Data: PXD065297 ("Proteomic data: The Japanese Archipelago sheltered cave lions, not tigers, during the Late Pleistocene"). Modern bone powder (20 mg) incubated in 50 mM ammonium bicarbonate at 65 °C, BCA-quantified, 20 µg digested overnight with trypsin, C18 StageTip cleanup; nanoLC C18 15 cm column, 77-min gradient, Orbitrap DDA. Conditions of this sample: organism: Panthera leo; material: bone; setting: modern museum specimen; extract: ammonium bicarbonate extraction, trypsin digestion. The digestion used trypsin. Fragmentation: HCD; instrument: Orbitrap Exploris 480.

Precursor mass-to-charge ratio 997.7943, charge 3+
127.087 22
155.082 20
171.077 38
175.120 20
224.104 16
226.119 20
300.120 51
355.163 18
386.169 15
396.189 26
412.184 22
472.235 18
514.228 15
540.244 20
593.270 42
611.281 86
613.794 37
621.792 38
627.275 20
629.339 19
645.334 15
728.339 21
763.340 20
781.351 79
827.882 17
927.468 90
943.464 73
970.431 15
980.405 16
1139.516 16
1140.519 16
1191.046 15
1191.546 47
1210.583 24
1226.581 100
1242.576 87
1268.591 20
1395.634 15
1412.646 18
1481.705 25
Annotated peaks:
y1 +R	175.120
y7	629.339
y10 +P[Oxidation]GQ	927.468
y13 +P[Oxidation]GE	1226.581
y13²⁺	613.794
y15 +GE	1412.646
y25²⁺	1191.046
b2 +GP	155.082
b5 +P[Oxidation]GA	396.189
b7 +SG	540.244
b8 +A	611.281
b10 +P[Oxidation]G	781.351
b16	1395.634
b8-H2O	593.270
b10-H2O	763.340
a2	127.087
internal-P[Oxidation]G	171.077
internal-PQ	226.119
internal-GEP[Oxidation]	300.120
internal-P[Oxidation]GASG	386.169
Top hit: GPP[Oxidation]GASGAP[Oxidation]GPQGFQGP[Oxidation]AGEP[Oxidation]GEP[Oxidation]GQTGPAGAR
Reliability: 10%
Next best: GPP[Oxidation]GASGAP[Oxidation]GPQGFQGP[Oxidation]AGEPGEP[Oxidation]GQTGP[Oxidation]AGAR 10%; GPP[Oxidation]GASGAP[Oxidation]GPQGFQGPAGEP[Oxidation]GEP[Oxidation]GQTGP[Oxidation]AGAR 10%; another sequence or form 70%
Localization is not certain.